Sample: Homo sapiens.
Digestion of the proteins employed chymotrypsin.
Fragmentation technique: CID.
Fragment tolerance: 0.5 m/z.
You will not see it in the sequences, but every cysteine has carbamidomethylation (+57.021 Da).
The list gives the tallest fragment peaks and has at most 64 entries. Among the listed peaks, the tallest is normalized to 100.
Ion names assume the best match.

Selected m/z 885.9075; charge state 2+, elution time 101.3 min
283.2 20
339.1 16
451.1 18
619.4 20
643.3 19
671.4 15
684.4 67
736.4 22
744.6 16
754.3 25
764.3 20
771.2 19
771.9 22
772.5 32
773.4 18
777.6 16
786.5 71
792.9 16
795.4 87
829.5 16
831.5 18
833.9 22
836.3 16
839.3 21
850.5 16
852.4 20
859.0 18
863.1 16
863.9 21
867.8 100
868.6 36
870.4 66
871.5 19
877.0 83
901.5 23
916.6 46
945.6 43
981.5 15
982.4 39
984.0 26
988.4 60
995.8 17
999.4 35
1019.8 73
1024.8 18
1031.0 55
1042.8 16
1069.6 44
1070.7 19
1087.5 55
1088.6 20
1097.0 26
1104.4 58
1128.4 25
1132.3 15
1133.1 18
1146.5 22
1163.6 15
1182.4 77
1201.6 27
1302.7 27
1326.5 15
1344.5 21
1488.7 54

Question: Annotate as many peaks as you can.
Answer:
283.2: y2
451.1: y4-H2O
643.3: b6
684.4: y6
754.3: b7-H2O
772.5: b7
773.4: b7 iso1
852.4: y7-H2O
870.4: y7
871.5: y7 iso1
877.0: precursor-H2O++
901.5: b8
982.4: y8-NH3
999.4: y8
1069.6: b9-H2O
1070.7: b9-H2O iso1
1087.5: b9
1088.6: b9 iso1
1128.4: y9
1201.6: b10
1302.7: b11
1326.5: y11-H2O
1344.5: y11
1488.7: b13

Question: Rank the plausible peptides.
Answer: ILTVSEEEWNTGETY (confident)

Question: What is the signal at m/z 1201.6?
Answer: Identity of m/z 1201.6: b10 - the first 10 residues (ILTVSEEEWN), charge 1+.